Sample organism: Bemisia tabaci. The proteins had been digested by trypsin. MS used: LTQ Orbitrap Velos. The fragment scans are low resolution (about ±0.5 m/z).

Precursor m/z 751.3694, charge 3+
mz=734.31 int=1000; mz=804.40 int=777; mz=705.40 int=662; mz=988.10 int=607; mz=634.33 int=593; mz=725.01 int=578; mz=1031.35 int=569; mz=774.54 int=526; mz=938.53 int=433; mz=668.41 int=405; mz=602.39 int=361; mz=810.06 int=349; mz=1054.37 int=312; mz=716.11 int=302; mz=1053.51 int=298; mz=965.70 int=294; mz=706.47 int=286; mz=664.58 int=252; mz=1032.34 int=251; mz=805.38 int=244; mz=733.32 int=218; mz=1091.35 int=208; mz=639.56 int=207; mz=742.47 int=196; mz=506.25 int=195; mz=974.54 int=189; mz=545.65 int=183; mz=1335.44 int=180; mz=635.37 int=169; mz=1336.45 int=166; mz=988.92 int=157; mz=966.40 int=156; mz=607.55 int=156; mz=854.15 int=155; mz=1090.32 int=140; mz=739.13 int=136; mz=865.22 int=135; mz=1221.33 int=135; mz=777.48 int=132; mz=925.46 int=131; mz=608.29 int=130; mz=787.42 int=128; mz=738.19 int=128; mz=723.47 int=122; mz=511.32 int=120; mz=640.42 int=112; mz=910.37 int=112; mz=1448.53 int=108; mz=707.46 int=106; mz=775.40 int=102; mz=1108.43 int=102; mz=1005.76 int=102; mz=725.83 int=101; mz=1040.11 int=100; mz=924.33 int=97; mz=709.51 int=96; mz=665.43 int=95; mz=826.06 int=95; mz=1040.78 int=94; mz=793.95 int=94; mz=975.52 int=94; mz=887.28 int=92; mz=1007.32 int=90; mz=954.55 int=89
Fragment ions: 506.25: y(4)+, 634.33: y(5)+ +Q, 705.40: y(6)+ +A, 804.40: y(7)+ +V, 974.54: y(9)+ +GI, 733.32: y(14)++, 1040.78: y(21)++, 1007.32: b(11)+, 1108.43: b(12)+ +T, 668.41: b(15)++ +IGG, 725.01: b(16)++ +I, 774.54: b(17)++ +V, 810.06: b(18)++ +A, 938.53: b(20)++ +QE, 988.10: b(21)++ +V, 1053.51: b(22)++ +M, 602.39: b(13)-H2O++, 716.11: b(16)-H2O++, 787.42: b(9)+ or y(7)-NH3+, 635.37: y(5)+ M+1, 706.47: y(6)+ M+1, 805.38: y(7)+ M+1, 975.52: y(9)+ M+1
Sequence: TAAGNLGAMC[+45.9877]ATIGGIVAQEVMK 0.99
PTMs: methylthio (MMTS) blocking on C10
Elemental formula: C93H162N26O30S4
Monoisotopic mass: 2251.0833 Da
Intensity explained: 52%
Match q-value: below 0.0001
Protein: E1 ubiquitin-activating enzyme (BEMITA_LOCUS9687, A0A7S5HG11)
Precursor neutral mass: 2251.086 Da
Residues the ladder does not order: T1-A2, A3-M9, C10-A11, I13-G14